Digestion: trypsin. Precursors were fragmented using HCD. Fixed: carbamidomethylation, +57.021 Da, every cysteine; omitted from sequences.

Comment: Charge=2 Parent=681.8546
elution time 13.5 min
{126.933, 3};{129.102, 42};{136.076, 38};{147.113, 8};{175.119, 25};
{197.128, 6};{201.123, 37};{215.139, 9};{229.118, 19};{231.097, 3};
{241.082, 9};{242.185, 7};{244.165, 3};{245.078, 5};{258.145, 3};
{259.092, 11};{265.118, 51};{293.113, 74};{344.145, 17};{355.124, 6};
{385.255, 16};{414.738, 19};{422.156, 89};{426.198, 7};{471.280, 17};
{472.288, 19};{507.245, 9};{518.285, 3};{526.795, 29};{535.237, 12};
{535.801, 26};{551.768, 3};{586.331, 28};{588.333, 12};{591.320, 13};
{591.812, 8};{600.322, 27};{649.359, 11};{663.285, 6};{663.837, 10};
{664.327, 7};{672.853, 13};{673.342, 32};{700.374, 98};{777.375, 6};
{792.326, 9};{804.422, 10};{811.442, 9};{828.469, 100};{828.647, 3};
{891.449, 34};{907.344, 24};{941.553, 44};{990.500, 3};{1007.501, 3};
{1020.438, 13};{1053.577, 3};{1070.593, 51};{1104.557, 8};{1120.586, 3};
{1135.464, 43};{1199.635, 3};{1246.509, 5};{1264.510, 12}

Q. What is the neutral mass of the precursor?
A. The calculation (m/z − 1.00728) × 2 returns 1361.695 Da.

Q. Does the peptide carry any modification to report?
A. No.

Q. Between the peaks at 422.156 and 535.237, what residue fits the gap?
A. That is a gap of 113.081, so it matches leucine or isoleucine (L/I) (residue mass 113.084).

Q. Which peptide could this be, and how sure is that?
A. YEEIKNNSPLR
Probability correct: 0.99
Next best: nothing close

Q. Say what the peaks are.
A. imm(Y) = 136.076, y1 = 175.119, EE-CO internal = 231.097, EE-H2O internal = 241.082, IK internal = 242.185, EE internal = 259.092, a2 = 265.118, b2 = 293.113, y3 = 385.255, y7^2 = 414.738, b3 = 422.156, y8^2 = 471.280, y4 = 472.288, a4 = 507.245, y9-H2O^2 = 526.795, b4 = 535.237, y9^2 = 535.801, y5 = 586.331, y10-H2O^2 = 591.320, y10-NH3^2 = 591.812, y10^2 = 600.322, parent-H2O^2 = 672.853, parent-NH3^2 = 673.342, y6 = 700.374, b6 = 777.375, y7-NH3 = 811.442, y7 = 828.469, y8 = 941.553, y9-NH3 = 1053.577, y9 = 1070.593, y10 = 1199.635

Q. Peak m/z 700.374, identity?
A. It is y6 at m/z 700.374: the last 6 residues (NNSPLR), charge 1+.